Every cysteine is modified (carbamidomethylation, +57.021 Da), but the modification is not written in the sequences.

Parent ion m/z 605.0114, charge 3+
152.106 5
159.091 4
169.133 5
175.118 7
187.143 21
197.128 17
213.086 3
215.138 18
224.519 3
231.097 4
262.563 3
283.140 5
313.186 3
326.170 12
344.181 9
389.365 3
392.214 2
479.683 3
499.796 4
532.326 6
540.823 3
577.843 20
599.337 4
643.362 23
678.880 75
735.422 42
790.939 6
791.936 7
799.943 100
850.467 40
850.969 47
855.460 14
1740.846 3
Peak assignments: y1 +R (175.118), y4 +MLI (532.326), y8++ (499.796), y10++ +GV (577.843), y11++ +M (643.362), y12++ +A (678.880), y13++ +I (735.422), y14++ +E (799.943), y15++ +T (850.467), b2 +LT (215.138), b3 +E (344.181), y9-NH3++ (540.823), y14-H2O++ (790.939), b2-H2O (197.128), b3-H2O (326.170), a2 (187.143), precursor-NH3+++ (599.337), internal TE-H2O (213.086), internal TE (231.097), y15++ 13C (850.969)
Sequence: LTEIAMGVRNPVMLIR
Probability: 99%
Lower-ranked matches: none in contention
Mods: none
Calculated monoisotopic mass: 1812.0114 Da
Explained intensity: 89%
Backbone bonds with an ion: 9 of 15
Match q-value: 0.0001

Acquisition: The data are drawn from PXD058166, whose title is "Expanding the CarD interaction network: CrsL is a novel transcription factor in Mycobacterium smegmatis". The sample was taken from Mycolicibacterium smegmatis. Digest: trypsin. Peptides were fragmented with HCD and the spectra were recorded on Orbitrap Fusion Lumos.